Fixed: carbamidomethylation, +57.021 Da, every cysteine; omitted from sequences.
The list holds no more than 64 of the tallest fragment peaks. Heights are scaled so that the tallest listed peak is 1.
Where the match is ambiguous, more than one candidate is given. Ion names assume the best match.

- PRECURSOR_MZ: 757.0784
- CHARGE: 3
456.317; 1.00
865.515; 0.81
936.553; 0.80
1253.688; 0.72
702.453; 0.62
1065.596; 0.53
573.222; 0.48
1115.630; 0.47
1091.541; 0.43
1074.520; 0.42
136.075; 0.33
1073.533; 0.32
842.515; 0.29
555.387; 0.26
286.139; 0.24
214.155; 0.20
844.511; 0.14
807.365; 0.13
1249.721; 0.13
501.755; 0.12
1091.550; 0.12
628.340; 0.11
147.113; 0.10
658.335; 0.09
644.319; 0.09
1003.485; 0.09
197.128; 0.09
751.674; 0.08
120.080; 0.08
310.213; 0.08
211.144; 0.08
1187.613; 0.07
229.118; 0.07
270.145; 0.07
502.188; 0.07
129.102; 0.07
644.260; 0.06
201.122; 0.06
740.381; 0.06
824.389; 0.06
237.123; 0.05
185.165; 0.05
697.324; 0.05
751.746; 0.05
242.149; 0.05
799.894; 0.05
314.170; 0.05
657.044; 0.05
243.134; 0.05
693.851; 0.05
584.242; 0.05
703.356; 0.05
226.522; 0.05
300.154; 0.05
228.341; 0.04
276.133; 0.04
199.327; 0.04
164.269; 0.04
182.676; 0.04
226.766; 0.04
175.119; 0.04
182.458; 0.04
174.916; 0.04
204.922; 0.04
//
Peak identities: 120.080 is imm. F | 129.102 is y1-H2O+ | 136.075 is imm. Y | 147.113 is y1+ | 197.128 is int. PV | 201.122 is int. IS | 211.144 is int. PL | 214.155 is a2+ | 242.149 is b2+ | 243.134 is int. LE | 310.213 is int. VPL | 314.170 is int. ALE | 456.317 is y4+ | 501.755 is b9-H2O++ | 555.387 is y5+ | 658.335 is b12-H2O++ | 693.851 is b13-H2O++ | 702.453 is y6+ | 807.365 is b7-NH3+ | 824.389 is b7+ | 865.515 is y7+ | 936.553 is y8+ | 1003.485 is b9-NH3+ | 1065.596 is y9+ | 1073.533 is b10-H2O+ | 1074.520 is b10-NH3+ | 1091.550 is b10+ | 1187.613 is b11-NH3+ | 1249.721 is y11+
Putative peptide: QISQEHTPVALEAYFVPLVK
Conf.: confident, 99%
PTMs: none | Chemical formula: C106H165N25O30 | Calculated mass: 2268.2154 Da | Bonds covered: 11 of 19 | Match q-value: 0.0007 | From protein: Serine/threonine-protein phosphatase 2A 65 kDa regulatory subunit A beta isoform (PPP2R1B, P30154) | Neutral mass: 2268.213 Da | Order not fixed by the main ion series: Q1-I2, S3-T7, P8-V9, P17-V19

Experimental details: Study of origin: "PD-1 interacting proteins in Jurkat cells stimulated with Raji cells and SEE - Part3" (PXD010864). Organism of origin: Homo sapiens. Sample conditions: strain: Jurkat T cells with Raji B cells; material: cell lysate; extract: Strep-Tactin affinity purification of PD-1 complexes. Proteolysis: trypsin. Spectra were acquired on Orbitrap Fusion Lumos. Multiply charged fragments may be listed at their singly charged m/z, since the data were charge-deconvoluted.